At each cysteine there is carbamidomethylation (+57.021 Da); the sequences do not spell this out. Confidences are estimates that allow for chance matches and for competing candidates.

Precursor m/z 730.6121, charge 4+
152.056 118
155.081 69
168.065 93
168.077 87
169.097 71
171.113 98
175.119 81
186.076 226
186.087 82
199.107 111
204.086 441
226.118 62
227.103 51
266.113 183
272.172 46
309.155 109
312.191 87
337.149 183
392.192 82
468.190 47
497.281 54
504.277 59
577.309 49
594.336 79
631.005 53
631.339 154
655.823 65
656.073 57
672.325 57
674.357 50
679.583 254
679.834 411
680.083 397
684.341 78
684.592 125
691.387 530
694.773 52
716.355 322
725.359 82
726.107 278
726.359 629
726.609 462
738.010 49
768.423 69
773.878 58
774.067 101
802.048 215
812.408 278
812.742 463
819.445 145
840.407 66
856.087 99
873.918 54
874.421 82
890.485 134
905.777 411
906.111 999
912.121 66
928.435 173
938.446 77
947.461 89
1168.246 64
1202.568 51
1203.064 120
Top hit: QGPAMDGTAAEPRPGAGSLQHAQPPPQPR
Probability: 0.90
Close rivals: none close
Modified residues: none; Elemental formula: C123H195N41O40S; Precursor error: -0.4 ppm; Cleavages seen: 12 of 28; Precursor neutral mass: 2918.419 Da; Order not shown by the fragments: Q1-G2, P3-A4, G7-E11, P12-H21, P26-Q27
Peak assignments: 168.08 -> b2-H2O | 175.12 -> y1 | 186.09 -> b2 | 226.12 -> internal GPA | 266.11 -> b3-NH3 | 272.17 -> y2 | 337.15 -> b4-NH3 | 468.19 -> b5-NH3 | 497.28 -> y4 | 577.31 -> y5-NH3 | 594.34 -> y5 | 631.01 -> y18 3+ | 674.36 -> y6-NH3 | 684.34 -> y27 4+ | 684.59 -> y27 4+ isotope | 691.39 -> y6 | 726.11 -> p-H2O 4+ | 726.36 -> p-NH3 4+ | 726.61 -> p-NH3 4+ isotope | 774.07 -> y23 3+ | 812.41 -> y24 3+ | 812.74 -> y24 3+ isotope | 819.45 -> y7 | 856.09 -> y25 3+ | 873.92 -> b19-H2O 2+ | 874.42 -> b19-H2O 2+ isotope | 890.49 -> y8 | 912.12 -> y27 3+ | 1203.06 -> b25-H2O 2+

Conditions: Protease for the digest: trypsin. Fragmented using HCD.